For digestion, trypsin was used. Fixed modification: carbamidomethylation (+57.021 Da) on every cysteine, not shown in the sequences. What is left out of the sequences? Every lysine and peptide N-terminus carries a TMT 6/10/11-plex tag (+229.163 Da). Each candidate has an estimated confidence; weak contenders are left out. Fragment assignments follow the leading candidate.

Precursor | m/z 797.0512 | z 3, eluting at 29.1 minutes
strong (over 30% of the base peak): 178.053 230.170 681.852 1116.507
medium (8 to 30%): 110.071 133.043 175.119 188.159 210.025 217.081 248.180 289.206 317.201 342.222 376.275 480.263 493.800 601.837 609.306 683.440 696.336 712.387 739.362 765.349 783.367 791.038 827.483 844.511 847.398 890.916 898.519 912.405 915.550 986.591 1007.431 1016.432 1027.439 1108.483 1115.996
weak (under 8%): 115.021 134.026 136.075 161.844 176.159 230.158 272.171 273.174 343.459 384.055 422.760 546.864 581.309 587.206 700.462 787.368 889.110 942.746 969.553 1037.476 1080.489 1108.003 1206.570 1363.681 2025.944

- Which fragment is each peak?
  y1 +K	376.275
y4 +PAR	700.462
y6 +GS	844.511
y6++	422.760
y7 +A	915.550
y8 +A	986.591
y8++	493.800
y10++ +SE	601.837
y11++ +C	681.852
y12++ +D	739.362
y14++ +SE	847.398
y15++ +S	890.916
b1 +S	317.201
b2 +Y	480.263
b3 +E	609.306
b4 +S	696.336
b5 +S	783.367
b6 +E	912.405
b7 +D	1027.439
b17++	1007.431
y4-NH3	683.440
y4-NH3++	342.222
y6-NH3	827.483
y7-NH3	898.519
y8-NH3	969.553
b5-H2O	765.349
a1	289.206
a3	581.309
prec-H2O+++	791.038
int. ES	217.081
imm(C(cam))	133.043
imm(Y)	136.075
whole tag	230.170

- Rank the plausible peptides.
    SYESSEDCSEAAGSPARK: 99%